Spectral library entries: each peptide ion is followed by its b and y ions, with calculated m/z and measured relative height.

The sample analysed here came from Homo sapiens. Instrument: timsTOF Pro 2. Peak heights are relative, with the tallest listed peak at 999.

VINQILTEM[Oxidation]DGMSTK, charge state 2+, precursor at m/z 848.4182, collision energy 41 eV
• 213.160 → 863 "b2"
• 248.160 → 601 "y2"
• 327.203 → 116 "b3"
• 335.193 → 514 "y3"
• 455.261 → 892 "b4"
• 466.233 → 747 "y4"
• 523.254 → 844 "y5"
• 568.345 → 718 "b5"
• 638.281 → 902 "y6"
• 681.429 → 504 "b6"
• 782.477 → 514 "b7"
• 785.317 → 281 "y7"
• 911.520 → 621 "b8"
• 914.359 → 999 "y8"
• 1015.407 → 863 "y9"
• 1128.491 → 989 "y10"
• 1241.575 → 727 "y11"
• 1361.644 → 446 "b12"
• 1369.634 → 340 "y12"
• 1448.676 → 369 "b13"
• 1483.677 → 524 "y13"

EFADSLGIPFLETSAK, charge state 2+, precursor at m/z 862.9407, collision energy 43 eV
• 218.150 → 13 "y2"
• 277.118 → 24 "b2"
• 305.182 → 17 "y3"
• 348.155 → 10 "b3"
• 406.230 → 61 "y4"
• 463.182 → 43 "b4"
• 535.272 → 18 "y5"
• 550.214 → 69 "b5"
• 648.356 → 56 "y6"
• 663.298 → 73 "b6"
• 720.320 → 120 "b7"
• 795.425 → 42 "y7"
• 833.404 → 81 "b8"
• 892.477 → 999 "y8"
• 930.457 → 5 "b9"
• 1005.562 → 86 "y9"
• 1062.583 → 306 "y10"
• 1077.525 → 4 "b10"
• 1175.667 → 45 "y11"
• 1190.609 → 9 "b11"
• 1262.699 → 49 "y12"
• 1319.652 → 9 "b12"
• 1377.726 → 15 "y13"
• 1420.699 → 1 "b13"
• 1448.763 → 17 "y14"
• 1507.731 → 5 "b14"

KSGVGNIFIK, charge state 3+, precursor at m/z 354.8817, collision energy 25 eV
• 204.136 → 45 "y3++"
• 260.197 → 602 "y2"
• 372.224 → 316 "b4"
• 407.265 → 999 "y3"
• 429.246 → 397 "b5"
• 520.349 → 874 "y4"
• 543.289 → 291 "b6"
• 634.392 → 336 "y5"
• 691.414 → 391 "y6"

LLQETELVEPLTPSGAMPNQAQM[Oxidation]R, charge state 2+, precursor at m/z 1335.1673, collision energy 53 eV
• 450.213 → 999 "y3"
• 714.367 → 822 "b6"
• 926.519 → 721 "b8"
• 991.445 → 746 "y8"
• 1055.562 → 835 "b9"
• 1303.588 → 114 "y12"
• 1404.636 → 632 "y13"

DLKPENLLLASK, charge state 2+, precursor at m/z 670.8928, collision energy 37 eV
• 229.118 → 536 "b2"
• 234.145 → 578 "y2"
• 305.182 → 445 "y3"
• 418.266 → 331 "y4"
• 531.350 → 999 "y5"
• 583.309 → 247 "b5"
• 644.434 → 289 "y6"
• 697.352 → 674 "b6"
• 758.477 → 686 "y7"
• 810.436 → 824 "b7"
• 887.520 → 409 "y8"
• 923.520 → 144 "b8"
• 984.572 → 921 "y9"
• 1036.604 → 343 "b9"
• 1107.641 → 241 "b10"
• 1112.667 → 566 "y10"
• 1194.673 → 301 "b11"

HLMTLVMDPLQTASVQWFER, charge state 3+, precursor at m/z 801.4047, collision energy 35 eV
• 251.150 → 323 "b2"
• 304.162 → 481 "y2"
• 348.199 → 353 "b6++"
• 382.191 → 24 "b3"
• 383.188 → 235 "y5++"
• 451.230 → 166 "y3"
• 471.233 → 59 "b8++"
• 476.238 → 468 "y7++"
• 483.238 → 232 "b4"
• 511.756 → 297 "y8++"
• 519.759 → 700 "b9++"
• 562.280 → 270 "y9++"
• 576.301 → 345 "b10++"
• 596.323 → 158 "b5"
• 626.309 → 999 "y10++"
• 637.309 → 470 "y4"
• 640.331 → 240 "b11++"
• 682.852 → 251 "y11++"
• 690.854 → 267 "b12++"
• 695.391 → 150 "b6"
• 726.373 → 270 "b13++"
• 731.378 → 272 "y12++"
• 765.368 → 379 "y5"
• 769.889 → 270 "b14++"
• 788.891 → 232 "y13++"
• 826.431 → 267 "b7"
• 864.436 → 256 "y6"
• 903.946 → 27 "y15++"
• 941.458 → 526 "b8"
• 951.468 → 312 "y7"
• 976.492 → 224 "b17++"
• 1011.012 → 286 "y17++"
• 1022.505 → 566 "y8"
• 1038.511 → 131 "b9"
• 1114.548 → 102 "b19++"
• 1123.553 → 401 "y9"
• 1151.595 → 254 "b10"
• 1251.612 → 184 "y10"
• 1380.701 → 56 "b12"
• 1451.739 → 139 "b13"
• 1461.749 → 134 "y12"

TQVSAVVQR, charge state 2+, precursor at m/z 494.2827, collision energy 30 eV
• 402.246 → 509 "y3"
• 501.314 → 536 "y4"
• 572.352 → 450 "y5"
• 659.383 → 999 "y6"
• 758.452 → 431 "y7"

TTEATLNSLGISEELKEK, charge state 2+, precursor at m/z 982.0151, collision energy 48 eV
• 731.357 → 932 "b7"
• 775.420 → 826 "y6"
• 862.452 → 493 "y7"
• 1032.557 → 679 "y9"
• 1232.673 → 120 "y11"
• 1346.716 → 999 "y12"

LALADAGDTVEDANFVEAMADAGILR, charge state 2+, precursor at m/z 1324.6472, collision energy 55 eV
• 298.213 → 999 "b3"
• 458.309 → 612 "y4"
• 484.277 → 983 "b5"
• 529.346 → 467 "y5"
• 555.314 → 959 "b6"
• 612.335 → 467 "b7"
• 644.373 → 580 "y6"
• 715.410 → 500 "y7"
• 727.362 → 846 "b8"
• 828.410 → 572 "b9"
• 846.450 → 765 "y8"
• 917.487 → 685 "y9"
• 927.478 → 749 "b10"
• 1046.530 → 637 "y10"
• 1056.521 → 169 "b11"
• 1145.598 → 572 "y11"
• 1171.548 → 443 "b12"
• 1242.585 → 193 "b13"
• 1292.667 → 250 "y12"
• 1356.628 → 322 "b14"
• 1406.710 → 169 "y13"
• 1592.774 → 210 "y15"
• 1602.765 → 201 "b16"

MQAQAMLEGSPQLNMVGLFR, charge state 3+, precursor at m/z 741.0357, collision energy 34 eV
• 296.184 → 46 "y5++"
• 322.187 → 335 "y2"
• 331.143 → 325 "b3"
• 435.271 → 502 "y3"
• 459.202 → 254 "b4"
• 475.268 → 482 "y8++"
• 492.293 → 441 "y4"
• 530.239 → 436 "b5"
• 587.824 → 938 "y10++"
• 591.361 → 411 "y5"
• 659.850 → 426 "y12++"
• 661.280 → 629 "b6"
• 722.402 → 599 "y6"
• 724.372 → 355 "y13++"
• 774.364 → 380 "b7"
• 836.445 → 999 "y7"
• 846.434 → 401 "y15++"
• 881.953 → 304 "y16++"
• 903.406 → 735 "b8"
• 949.529 → 740 "y8"
• 960.428 → 446 "b9"
• 1047.460 → 527 "b10"
• 1077.587 → 51 "y9"
• 1174.640 → 152 "y10"
• 1272.571 → 284 "b12"
• 1318.694 → 193 "y12"

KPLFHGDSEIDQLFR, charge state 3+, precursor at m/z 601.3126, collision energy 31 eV
• 312.187 → 100 "b5++"
• 322.187 → 102 "y2"
• 339.239 → 207 "b3"
• 339.682 → 169 "y5++"
• 340.698 → 212 "b6++"
• 396.224 → 293 "y6++"
• 398.211 → 651 "b7++"
• 435.271 → 18 "y3"
• 441.727 → 197 "b8++"
• 486.307 → 248 "b4"
• 506.248 → 321 "b9++"
• 562.790 → 204 "b10++"
• 563.330 → 441 "y4"
• 590.286 → 223 "y10++"
• 620.304 → 183 "b11++"
• 623.366 → 195 "b5"
• 658.815 → 283 "y11++"
• 678.357 → 955 "y5"
• 680.388 → 86 "b6"
• 684.333 → 188 "b12++"
• 732.349 → 172 "y12++"
• 740.875 → 82 "b13++"
• 788.891 → 130 "y13++"
• 791.441 → 469 "y6"
• 795.415 → 198 "b7"
• 837.418 → 999 "y14++"
• 882.447 → 207 "b8"
• 920.484 → 125 "y7"
• 1007.516 → 204 "y8"
• 1011.489 → 416 "b9"
• 1122.543 → 98 "y9"
• 1124.573 → 116 "b10"
• 1179.564 → 163 "y10"
• 1239.600 → 68 "b11"
• 1316.623 → 248 "y11"
• 1463.691 → 81 "y12"

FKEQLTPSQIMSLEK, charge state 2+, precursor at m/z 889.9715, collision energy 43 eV
• 276.155 → 999 "y2"
• 405.213 → 292 "b3"
• 476.271 → 473 "y4"
• 607.312 → 229 "y5"
• 646.356 → 367 "b5"
• 747.404 → 664 "b6"
• 848.455 → 117 "y7"
• 1032.539 → 797 "y9"
• 1133.587 → 308 "y10"
• 1172.631 → 287 "b10"
• 1246.671 → 287 "y11"
• 1374.730 → 122 "y12"